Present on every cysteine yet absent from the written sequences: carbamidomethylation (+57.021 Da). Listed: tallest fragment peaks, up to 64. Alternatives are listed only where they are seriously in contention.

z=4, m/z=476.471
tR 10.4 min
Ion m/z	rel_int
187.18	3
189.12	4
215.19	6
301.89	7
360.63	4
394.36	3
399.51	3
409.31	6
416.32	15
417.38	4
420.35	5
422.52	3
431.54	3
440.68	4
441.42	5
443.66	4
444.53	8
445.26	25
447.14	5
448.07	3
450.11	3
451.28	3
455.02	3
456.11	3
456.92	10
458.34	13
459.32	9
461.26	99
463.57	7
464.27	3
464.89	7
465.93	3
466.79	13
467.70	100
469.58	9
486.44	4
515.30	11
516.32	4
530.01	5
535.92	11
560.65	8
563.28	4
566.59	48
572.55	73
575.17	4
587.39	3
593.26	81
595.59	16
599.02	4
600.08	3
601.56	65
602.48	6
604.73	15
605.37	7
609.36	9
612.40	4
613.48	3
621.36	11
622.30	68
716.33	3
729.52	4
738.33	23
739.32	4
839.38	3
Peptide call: TSEKTN[+0.9840]GNVQHMNANEK
Certainty: 70%
Next best: TSEKTNGN[+0.9840]VQHMNANEK 10%
Ion assignments for the first candidate: y4 461.26, y5 575.17, y9^2+ 535.92, y10^2+ 593.26, y11^2+ 621.36, y13^2+ 729.52, y15^3+ 572.55, y16^3+ 601.56, b2 189.12, b9^2+ 466.79

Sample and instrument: The sample was taken from Magallana gigas. Sample details: material: gill mitochondria; extract: phosphoprotein-enriched mitochondrial proteins. The protease used was trypsin. The fragments were produced by CID. Fragment tolerance: 0.5 m/z.